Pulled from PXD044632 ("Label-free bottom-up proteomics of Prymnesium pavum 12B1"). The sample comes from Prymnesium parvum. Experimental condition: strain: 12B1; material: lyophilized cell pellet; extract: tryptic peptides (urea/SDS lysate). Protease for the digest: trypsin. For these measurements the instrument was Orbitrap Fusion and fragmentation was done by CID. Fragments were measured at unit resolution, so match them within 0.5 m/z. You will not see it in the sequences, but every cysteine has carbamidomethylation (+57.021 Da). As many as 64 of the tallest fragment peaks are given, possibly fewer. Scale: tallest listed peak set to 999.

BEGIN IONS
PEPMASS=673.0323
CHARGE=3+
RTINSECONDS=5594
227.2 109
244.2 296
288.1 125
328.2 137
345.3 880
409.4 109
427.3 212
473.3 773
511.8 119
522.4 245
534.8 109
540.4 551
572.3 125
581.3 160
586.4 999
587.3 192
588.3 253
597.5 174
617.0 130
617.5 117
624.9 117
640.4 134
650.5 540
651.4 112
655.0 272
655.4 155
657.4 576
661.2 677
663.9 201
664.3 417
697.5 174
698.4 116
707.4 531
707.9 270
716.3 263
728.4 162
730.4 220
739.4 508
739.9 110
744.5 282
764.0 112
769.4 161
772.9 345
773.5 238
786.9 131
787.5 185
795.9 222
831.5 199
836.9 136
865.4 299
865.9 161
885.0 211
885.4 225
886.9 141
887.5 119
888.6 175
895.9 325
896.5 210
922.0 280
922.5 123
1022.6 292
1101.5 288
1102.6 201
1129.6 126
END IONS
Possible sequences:
1) LITVLGATSGDTGSSAIQGLR (near certain)
PTMs: none
Precursor error: -5.0 ppm
Bond coverage: 16 of 20
From protein: threonine synthase (AB1Y20_002881, A0AB34JC00)
Species: Prymnesium parvum
Annotation:
mz,ion
288.1,y2
345.3,y3
473.3,y4
586.4,y5
657.4,y6
744.5,y7
831.5,y8
888.6,y9
581.3,y12^2+
624.9,y13^2+
739.4,y16^2+
795.9,y17^2+
895.9,y19^2+
227.2,b2
328.2,b3
427.3,b4
540.4,b5
597.5,b6
1129.6,b12
716.3,b16^2+
772.9,b17^2+
865.4,b19^2+
922.0,b20^2+
522.4,b5-H2O
650.5,b7-H2O
707.4,b16-H2O^2+
764.0,b17-H2O^2+
640.4,y6-NH3 or a7
587.3,y5 isotope
651.4,b7-H2O isotope